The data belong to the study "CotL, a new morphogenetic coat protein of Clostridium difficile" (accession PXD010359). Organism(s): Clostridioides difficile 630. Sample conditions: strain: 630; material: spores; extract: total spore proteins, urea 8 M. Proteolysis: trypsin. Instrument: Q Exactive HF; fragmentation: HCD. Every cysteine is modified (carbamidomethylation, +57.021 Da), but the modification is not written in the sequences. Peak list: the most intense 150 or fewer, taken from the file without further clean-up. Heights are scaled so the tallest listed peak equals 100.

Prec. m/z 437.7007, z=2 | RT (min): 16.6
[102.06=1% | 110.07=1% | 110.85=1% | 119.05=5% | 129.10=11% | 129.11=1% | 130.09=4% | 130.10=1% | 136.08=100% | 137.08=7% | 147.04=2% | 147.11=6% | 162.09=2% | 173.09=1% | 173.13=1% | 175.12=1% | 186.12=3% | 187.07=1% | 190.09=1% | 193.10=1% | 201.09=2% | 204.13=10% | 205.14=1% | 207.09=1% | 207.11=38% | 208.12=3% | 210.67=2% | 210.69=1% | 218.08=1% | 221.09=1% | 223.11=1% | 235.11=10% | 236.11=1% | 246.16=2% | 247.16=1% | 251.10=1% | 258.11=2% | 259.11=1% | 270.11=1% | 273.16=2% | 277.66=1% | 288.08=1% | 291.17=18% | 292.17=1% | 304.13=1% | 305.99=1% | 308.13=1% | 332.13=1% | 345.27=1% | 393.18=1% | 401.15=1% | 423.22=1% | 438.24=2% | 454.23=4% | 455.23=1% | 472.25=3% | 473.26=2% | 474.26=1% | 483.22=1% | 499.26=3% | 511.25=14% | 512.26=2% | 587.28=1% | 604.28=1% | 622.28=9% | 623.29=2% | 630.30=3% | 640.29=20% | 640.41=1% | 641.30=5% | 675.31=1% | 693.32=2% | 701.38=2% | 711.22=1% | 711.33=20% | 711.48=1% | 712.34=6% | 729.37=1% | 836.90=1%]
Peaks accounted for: 147.11 (y1 +K) | 204.13 (y2 +G) | 291.17 (y3 +S) | 454.23 (y4 +Y) | 511.25 (y5 +G) | 640.29 (y6 +E) | 711.33 (y7 +A) | 235.11 (b2 +YA) | 129.10 (y1-H2O) | 130.09 (y1-NH3) | 186.12 (y2-H2O) | 273.16 (y3-H2O) | 622.28 (y6-H2O) | 693.32 (y7-H2O) | 207.11 (a2) | 173.09 (AE-CO internal) | 187.07 (EG internal) | 193.10 (GY-CO internal) | 201.09 (AE internal) | 221.09 (GY internal) | 223.11 (YS-CO internal) | 251.10 (YS internal) | 258.11 (AEG internal) | 308.13 (GYS internal) | 102.06 (immonium E) | 136.08 (immonium Y) | 130.10 (y1-H2O 13C) | 137.08 (immonium Y 13C) | 205.14 (y2 13C) | 208.12 (a2 13C) | 236.11 (b2 13C) | 259.11 (AEG internal 13C) | 292.17 (y3 13C) | 455.23 (y4 13C) | 512.26 (y5 13C) | 623.29 (y6-H2O 13C) | 641.30 (y6 13C) | 712.34 (y7 13C)
ID: YAEGYSGK (confidence 99%)
PTMs: none; Theoretical neutral mass: 873.3868 Da; Intensity explained: 88%; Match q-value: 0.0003; Measured neutral mass: 873.387 Da